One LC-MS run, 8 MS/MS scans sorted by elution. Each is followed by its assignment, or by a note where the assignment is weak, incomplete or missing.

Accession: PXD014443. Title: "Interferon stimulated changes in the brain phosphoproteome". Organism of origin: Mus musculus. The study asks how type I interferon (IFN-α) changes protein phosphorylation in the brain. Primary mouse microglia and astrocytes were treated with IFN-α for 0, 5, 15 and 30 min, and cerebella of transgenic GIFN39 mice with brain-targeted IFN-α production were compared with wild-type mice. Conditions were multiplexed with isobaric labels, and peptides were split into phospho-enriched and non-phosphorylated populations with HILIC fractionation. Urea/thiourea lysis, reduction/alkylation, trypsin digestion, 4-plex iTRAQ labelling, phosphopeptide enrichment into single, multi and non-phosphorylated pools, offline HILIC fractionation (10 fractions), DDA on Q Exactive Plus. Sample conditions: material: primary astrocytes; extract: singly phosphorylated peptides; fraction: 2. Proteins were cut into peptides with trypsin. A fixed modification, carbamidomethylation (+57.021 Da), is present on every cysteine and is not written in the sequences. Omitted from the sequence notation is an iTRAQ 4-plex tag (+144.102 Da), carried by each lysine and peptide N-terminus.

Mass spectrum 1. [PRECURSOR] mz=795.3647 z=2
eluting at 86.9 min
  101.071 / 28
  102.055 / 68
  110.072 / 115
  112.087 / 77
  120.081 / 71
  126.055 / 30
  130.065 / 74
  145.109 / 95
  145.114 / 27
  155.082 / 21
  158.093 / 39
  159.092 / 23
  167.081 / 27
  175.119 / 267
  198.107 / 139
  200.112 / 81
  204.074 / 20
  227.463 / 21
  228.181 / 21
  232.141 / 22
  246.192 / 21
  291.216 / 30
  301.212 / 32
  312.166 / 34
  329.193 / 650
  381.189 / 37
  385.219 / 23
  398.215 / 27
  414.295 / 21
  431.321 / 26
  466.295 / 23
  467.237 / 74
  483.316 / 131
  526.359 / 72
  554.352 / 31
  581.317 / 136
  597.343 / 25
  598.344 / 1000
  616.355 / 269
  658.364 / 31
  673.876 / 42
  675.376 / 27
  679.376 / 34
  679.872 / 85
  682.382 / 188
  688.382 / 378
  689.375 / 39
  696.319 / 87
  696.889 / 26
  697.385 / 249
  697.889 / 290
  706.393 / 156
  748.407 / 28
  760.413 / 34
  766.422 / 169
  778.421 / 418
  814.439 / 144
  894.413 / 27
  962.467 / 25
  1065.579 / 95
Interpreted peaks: 175.119 is y1 +R | 232.141 is y2 +G | 329.193 is y3 +P | 894.413 is y8 | 301.212 is b1 +R | 414.295 is b2 +I | 696.319 is b4 +S(+79.97)D | 158.093 is y1-17 | 312.166 is y3-17 | 398.215 is y4-98 | 483.316 is b3-98 | 598.344 is b4-98 | 112.087 is Imm-R-17 | 145.109 is cleaved tag
Top candidate: RIS(+79.97)DPLTSS(+79.97)PGR, 95%
Modifications: phosphorylation on S3 and phosphorylation on S9
Protein match: DNA replication licensing factor MCM2 (Mcm2, P97310)
Precursor neutral mass: 1588.715 Da
Order taken from the database: S3-D4, P5-S9

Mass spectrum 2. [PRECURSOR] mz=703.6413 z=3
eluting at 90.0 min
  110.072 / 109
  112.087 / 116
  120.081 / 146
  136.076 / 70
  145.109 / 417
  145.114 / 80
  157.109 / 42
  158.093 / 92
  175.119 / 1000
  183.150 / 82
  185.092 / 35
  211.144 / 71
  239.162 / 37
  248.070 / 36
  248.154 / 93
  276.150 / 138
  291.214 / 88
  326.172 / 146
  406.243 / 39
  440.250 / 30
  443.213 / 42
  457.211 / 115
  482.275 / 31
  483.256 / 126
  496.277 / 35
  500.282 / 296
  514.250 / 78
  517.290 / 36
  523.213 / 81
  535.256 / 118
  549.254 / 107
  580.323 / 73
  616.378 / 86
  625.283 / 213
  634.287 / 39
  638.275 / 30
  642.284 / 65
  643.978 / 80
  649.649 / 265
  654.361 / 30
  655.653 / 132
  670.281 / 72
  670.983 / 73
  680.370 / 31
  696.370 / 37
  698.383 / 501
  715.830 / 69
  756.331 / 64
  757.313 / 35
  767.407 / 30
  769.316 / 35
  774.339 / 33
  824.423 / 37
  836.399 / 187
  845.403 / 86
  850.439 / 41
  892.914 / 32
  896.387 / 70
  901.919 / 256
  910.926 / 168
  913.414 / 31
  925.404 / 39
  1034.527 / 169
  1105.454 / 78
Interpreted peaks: 175.119 is y1 +R | 500.282 is y4 +PLD | 698.383 is y6 +PT | 276.150 is b1 +M | 523.213 is b3 +SC | 670.281 is b4 +F | 757.313 is b5 +S | 913.414 is b6 +R | 457.211 is b6^2+ | 549.254 is b8^2+ +PS | 157.109 is y1-18 | 158.093 is y1-17 | 482.275 is y4-18 | 483.256 is y4-17 | 680.370 is y6-18 | 767.407 is y7-98 | 896.387 is b6-17 | 756.331 is b12-98^2+ | 248.154 is a1 | 642.284 is a4 | 670.983 is precursor-98^3+ | 183.150 is int. PL-28 | 185.092 is int. PS | 211.144 is int. PL | 248.070 is int. SC | 326.172 is int. PLD | 112.087 is Imm-R-17 | 120.081 is Imm-F | 145.109 is cleaved tag
Top candidate: MSCFSRPSM(+15.99)S(+79.97)PTPLDR, 98%
Modifications: oxidation on M9 and phosphorylation on S10
Protein match: Serine/arginine repetitive matrix protein 2 (Srrm2, Q8BTI8)
Precursor neutral mass: 2107.902 Da
Order taken from the database: S2-C3, P7-S8, M9-S10, P11-T12, P13-D15

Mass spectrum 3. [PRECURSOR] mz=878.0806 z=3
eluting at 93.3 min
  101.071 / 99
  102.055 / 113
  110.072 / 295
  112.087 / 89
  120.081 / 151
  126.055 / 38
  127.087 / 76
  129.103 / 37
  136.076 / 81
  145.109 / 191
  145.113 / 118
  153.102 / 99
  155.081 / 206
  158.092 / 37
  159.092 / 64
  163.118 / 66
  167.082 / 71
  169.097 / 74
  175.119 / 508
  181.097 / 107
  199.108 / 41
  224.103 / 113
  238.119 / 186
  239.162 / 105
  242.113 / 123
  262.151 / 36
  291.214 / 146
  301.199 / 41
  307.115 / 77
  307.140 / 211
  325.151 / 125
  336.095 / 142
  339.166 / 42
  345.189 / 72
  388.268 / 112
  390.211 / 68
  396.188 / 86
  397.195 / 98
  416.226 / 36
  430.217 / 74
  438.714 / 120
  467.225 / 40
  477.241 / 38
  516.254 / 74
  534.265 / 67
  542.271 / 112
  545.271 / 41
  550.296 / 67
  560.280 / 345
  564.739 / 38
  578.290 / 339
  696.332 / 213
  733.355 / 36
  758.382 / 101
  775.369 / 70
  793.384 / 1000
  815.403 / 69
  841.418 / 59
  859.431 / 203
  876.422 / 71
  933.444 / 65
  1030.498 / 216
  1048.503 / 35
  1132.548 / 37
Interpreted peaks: 175.119 is y1 +R | 262.151 is y2 +S | 696.332 is y6 | 793.384 is y7 +P | 397.195 is y7^2+ | 564.739 is y10^2+ +PGT(+79.97) | 390.211 is b3 +SGT | 477.241 is b4 +S | 578.290 is b5 +T | 158.092 is y1-17 | 775.369 is y7-18 | 876.422 is y8-98 | 438.714 is y8-98^2+ | 933.444 is y9-98 | 467.225 is y9-98^2+ | 1030.498 is y10-98 | 560.280 is b5-18 | 758.382 is b7-18 | 859.431 is b8-18 | 550.296 is a5 | 127.087 is int. PG-28 | 155.081 is int. PG | 181.097 is int. TP-18 | 199.108 is int. TP | 224.103 is int. PGS-18 | 242.113 is int. PGS | 336.095 is int. PGT(+79.97) | 112.087 is Imm-R-17 | 136.076 is Imm-Y | 145.109 is cleaved tag
Top candidate: SGTSTPTTPGSTAITPGT(+79.97)PPSYSSR, 90%
Modifications: phosphorylation on T18
Protein match: Microtubule-associated protein 2 (Map2, P20357)
Precursor neutral mass: 2631.220 Da
Order taken from the database: S1-T3, P6-T15, P16-T18, P20-S23

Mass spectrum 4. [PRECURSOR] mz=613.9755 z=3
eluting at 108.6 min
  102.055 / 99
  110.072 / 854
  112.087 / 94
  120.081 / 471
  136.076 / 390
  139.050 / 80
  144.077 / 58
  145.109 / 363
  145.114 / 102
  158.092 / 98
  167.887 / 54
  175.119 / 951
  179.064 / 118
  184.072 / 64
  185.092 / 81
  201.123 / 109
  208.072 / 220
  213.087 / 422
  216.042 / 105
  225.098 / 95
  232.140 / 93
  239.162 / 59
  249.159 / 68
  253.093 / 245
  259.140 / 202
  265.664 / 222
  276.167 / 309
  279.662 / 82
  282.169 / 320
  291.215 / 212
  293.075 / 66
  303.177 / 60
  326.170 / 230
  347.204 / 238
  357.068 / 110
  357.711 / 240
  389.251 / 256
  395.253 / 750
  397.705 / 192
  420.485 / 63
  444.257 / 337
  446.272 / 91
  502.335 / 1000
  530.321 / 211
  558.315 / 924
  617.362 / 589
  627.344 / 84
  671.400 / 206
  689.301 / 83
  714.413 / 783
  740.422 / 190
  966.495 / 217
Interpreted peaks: 175.119 is y1 +R | 276.167 is y2 +T | 389.251 is y3 +I | 502.335 is y4 +L | 617.362 is y5 +D | 714.413 is y6 +P | 357.711 is y6^2+ | 282.169 is b1 +H | 395.253 is b2 +L | 558.315 is b3 +Y | 279.662 is b3^2+ | 671.400 is b4 +I | 158.092 is y1-17 | 259.140 is y2-17 | 740.422 is b5-18 | 530.321 is a3 | 185.092 is int. PD-28 | 201.123 is int. IS | 213.087 is int. PD | 326.170 is int. PDL | 110.072 is Imm-H | 112.087 is Imm-R-17 | 136.076 is Imm-Y | 145.109 is cleaved tag
Top candidate: HLYISSS(+79.97)NPDLITR, 40%; HLYISS(+79.97)SNPDLITR, 30%; HLYIS(+79.97)SSNPDLITR, 25%
Same sequence; the site is what is uncertain.
Protein match: Tyrosine-protein phosphatase non-receptor type 21 (Ptpn21, Q62136)
Precursor neutral mass: 1838.905 Da

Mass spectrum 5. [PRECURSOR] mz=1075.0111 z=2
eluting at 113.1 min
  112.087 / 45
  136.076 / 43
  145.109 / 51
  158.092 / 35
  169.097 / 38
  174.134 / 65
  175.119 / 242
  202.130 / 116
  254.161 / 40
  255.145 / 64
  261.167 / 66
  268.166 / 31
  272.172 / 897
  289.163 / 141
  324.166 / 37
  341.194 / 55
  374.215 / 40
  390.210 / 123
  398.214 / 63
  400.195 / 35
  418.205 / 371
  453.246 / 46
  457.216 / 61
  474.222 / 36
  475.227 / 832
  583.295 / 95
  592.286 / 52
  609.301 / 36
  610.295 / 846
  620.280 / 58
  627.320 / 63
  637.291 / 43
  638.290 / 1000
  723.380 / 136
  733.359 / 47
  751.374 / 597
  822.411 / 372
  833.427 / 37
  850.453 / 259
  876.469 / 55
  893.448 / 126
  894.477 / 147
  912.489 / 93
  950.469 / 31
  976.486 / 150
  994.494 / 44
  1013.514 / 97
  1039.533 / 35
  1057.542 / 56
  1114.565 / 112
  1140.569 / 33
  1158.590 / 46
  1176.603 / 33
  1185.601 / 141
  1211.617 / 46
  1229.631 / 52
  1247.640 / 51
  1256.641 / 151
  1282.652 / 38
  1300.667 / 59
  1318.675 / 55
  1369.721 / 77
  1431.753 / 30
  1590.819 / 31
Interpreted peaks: 175.119 is y1 +R | 272.172 is y2 +P | 202.130 is b1 +G | 289.163 is b2 +S | 418.205 is b3 +E | 475.227 is b4 +G | 638.290 is b5 +Y | 751.374 is b6 +L | 822.411 is b7 +A | 893.448 is b8 +A | 994.494 is b9 +T | 158.092 is y1-17 | 254.161 is y2-18 | 255.145 is y2-17 | 341.194 is y3-98 | 627.320 is y6-98 | 894.477 is y9-98 | 1057.542 is y10-98 | 1158.590 is y11-98 | 1229.631 is y12-98 | 1300.667 is y13-98 | 400.195 is b3-18 | 457.216 is b4-18 | 620.280 is b5-18 | 733.359 is b6-18 | 976.486 is b9-18 | 174.134 is a1 | 261.167 is a2 | 390.210 is a3 | 610.295 is a5 | 723.380 is a6 | 169.097 is int. PA | 268.166 is int. PAV | 453.246 is int. PAVGQ | 112.087 is Imm-R-17 | 136.076 is Imm-Y | 145.109 is cleaved tag
Top candidate: GSEGYLAATYPAVGQTS(+79.97)PR, 98%
Modifications: phosphorylation on S17
Protein match: Neurofibromin (Nf1, Q04690)
Precursor neutral mass: 2148.008 Da
Order taken from the database: Y10-S17

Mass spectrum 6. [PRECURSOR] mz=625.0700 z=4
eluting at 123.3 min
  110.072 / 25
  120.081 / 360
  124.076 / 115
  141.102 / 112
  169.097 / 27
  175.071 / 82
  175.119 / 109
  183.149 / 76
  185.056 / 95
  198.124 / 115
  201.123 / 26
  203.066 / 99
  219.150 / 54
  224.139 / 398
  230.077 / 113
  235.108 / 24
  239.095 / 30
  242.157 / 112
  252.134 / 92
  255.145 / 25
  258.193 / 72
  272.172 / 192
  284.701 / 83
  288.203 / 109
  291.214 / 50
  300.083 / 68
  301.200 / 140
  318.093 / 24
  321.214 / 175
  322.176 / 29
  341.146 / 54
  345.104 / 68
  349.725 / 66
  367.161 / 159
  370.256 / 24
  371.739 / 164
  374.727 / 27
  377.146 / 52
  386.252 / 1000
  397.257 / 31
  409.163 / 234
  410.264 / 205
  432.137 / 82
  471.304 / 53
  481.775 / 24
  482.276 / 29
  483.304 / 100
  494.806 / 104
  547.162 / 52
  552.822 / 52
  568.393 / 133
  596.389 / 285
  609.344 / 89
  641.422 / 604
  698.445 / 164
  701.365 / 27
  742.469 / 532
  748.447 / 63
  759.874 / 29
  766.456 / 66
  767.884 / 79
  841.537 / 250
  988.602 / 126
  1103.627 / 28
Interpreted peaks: 175.119 is y1 +R | 272.172 is y2 +P | 641.422 is y4 +PK | 321.214 is y4^2+ | 742.469 is y5 +T | 371.739 is y5^2+ | 841.537 is y6 +V | 988.602 is y7 +F | 494.806 is y7^2+ | 1103.627 is y8 +D | 609.344 is y9^2+ +N | 767.884 is y12^2+ +DSD | 258.193 is b1 +L | 386.252 is b2 +Q | 483.304 is b3 +P | 596.389 is b4 +L | 255.145 is y2-17 | 701.365 is y11-18^2+ | 766.456 is b6-98 | 568.393 is a4 | 175.071 is int. DS-28 | 185.056 is int. DS-18 | 201.123 is int. VT | 203.066 is int. DS | 230.077 is int. DN | 300.083 is int. DSD-18 | 318.093 is int. DSD | 345.104 is int. DND | 370.256 is int. PK | 377.146 is int. NDF | 432.137 is int. DSDN | 471.304 is int. TPK | 120.081 is Imm-F
Top candidate: LQPLTS(+79.97)VDSDNDFVTPKPR, 45%; LQPLTSVDS(+79.97)DNDFVTPKPR, 30%; LQPLT(+79.97)SVDSDNDFVTPKPR, 20%
Same sequence; the site is what is uncertain.
Protein match: Condensin complex subunit 1 (Ncapd2, Q8K2Z4)
Precursor neutral mass: 2496.251 Da

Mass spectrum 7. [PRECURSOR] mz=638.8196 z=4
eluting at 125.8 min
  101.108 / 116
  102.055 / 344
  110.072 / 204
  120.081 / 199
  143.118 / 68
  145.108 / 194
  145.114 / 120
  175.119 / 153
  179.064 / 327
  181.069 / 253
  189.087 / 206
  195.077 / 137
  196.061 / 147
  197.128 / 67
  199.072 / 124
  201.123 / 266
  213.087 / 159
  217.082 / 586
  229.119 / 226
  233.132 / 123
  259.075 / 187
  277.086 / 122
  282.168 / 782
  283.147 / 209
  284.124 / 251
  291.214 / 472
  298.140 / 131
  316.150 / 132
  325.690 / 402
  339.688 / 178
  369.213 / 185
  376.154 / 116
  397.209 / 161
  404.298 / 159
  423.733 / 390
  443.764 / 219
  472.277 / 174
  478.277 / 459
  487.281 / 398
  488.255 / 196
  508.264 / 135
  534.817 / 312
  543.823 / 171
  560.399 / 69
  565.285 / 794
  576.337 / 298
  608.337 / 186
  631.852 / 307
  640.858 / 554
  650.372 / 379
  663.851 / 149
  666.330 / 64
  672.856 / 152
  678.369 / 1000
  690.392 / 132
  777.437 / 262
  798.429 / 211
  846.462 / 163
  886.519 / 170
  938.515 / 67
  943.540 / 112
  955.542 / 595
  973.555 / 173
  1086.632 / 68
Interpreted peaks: 291.214 is y1 +K | 404.298 is y2 +I | 560.399 is y3 +R | 666.330 is y9^2+ | 282.168 is b1 +H | 508.264 is b3 +PE | 565.285 is b4 +G | 283.147 is b4^2+ | 678.369 is b5 +I | 339.688 is b5^2+ | 777.437 is b6 +V | 886.519 is y6-98 | 443.764 is y6-98^2+ | 973.555 is y7-98 | 487.281 is y7-98^2+ | 1086.632 is y8-98 | 543.823 is y8-98^2+ | 846.462 is b7-18 | 423.733 is b7-18^2+ | 488.255 is b8-18^2+ | 650.372 is a5 | 284.124 is int. PEG | 298.140 is int. VSE-18 | 316.150 is int. VSE | 376.154 is int. VEM(+15.99) | 397.209 is int. PEGI | 102.055 is Imm-E | 110.072 is Imm-H | 145.108 is cleaved tag
Top candidate: HPEGIVSEVEM(+15.99)LSS(+79.97)QERIK, 98%
Modifications: oxidation on M11 and phosphorylation on S14
Protein match: A-kinase anchor protein 12 (Akap12, Q9WTQ5)
Precursor neutral mass: 2551.249 Da
Order taken from the database: P2-E3, S7-E10, M11-E16

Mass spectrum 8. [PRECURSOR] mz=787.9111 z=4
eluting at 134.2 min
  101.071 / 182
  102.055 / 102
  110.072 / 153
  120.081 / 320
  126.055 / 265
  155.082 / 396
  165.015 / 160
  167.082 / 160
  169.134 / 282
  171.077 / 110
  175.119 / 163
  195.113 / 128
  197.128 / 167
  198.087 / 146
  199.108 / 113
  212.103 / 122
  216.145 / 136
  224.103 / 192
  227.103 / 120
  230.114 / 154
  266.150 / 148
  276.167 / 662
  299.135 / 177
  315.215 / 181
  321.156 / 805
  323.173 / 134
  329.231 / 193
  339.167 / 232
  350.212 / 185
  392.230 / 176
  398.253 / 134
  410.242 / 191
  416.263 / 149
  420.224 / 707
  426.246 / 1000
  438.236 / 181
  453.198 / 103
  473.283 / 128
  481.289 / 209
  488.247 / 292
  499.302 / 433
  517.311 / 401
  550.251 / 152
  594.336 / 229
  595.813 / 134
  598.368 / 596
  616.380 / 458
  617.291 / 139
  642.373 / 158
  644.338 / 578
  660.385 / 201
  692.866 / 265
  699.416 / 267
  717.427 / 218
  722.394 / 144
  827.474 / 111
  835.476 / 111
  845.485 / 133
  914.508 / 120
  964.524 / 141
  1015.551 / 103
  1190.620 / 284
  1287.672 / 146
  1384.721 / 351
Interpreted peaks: 175.119 is y1 +R | 426.246 is y4 +PGP | 216.145 is b1 +A | 315.215 is b2 +V | 416.263 is b3 +T | 517.311 is b4 +T | 616.380 is b5 +V | 717.427 is b6 +T | 845.485 is b7 +Q | 594.336 is y6-98 | 722.394 is y7-98 | 835.476 is y8-98 | 964.524 is y9-98 | 1190.620 is y11-98 | 595.813 is y11-98^2+ | 1287.672 is y12-98 | 644.338 is y12-98^2+ | 1384.721 is y13-98 | 692.866 is y13-98^2+ | 398.253 is b3-18 | 499.302 is b4-18 | 598.368 is b5-18 | 699.416 is b6-18 | 827.474 is b7-18 | 914.508 is b8-18 | 1015.551 is b9-18 | 155.082 is int. PG | 169.134 is int. PV-28 | 195.113 is int. PP | 197.128 is int. PV | 199.108 is int. TP | 212.103 is int. TQ-18 | 227.103 is int. PE | 230.114 is int. TQ | 339.167 is int. PGPS | 438.236 is int. PGPSV | 453.198 is int. PPEE | 550.251 is int. PPPEE | 101.071 is Imm-Q | 102.055 is Imm-E
Top candidate: AVTTVTQSTPVPGPSVPPPEELQVS(+79.97)PGPR, 99%
Modifications: phosphorylation on S25
Protein match: Host cell factor 1 (Hcfc1, Q61191)
Precursor neutral mass: 3147.615 Da
Order taken from the database: S8-S25, P26-P28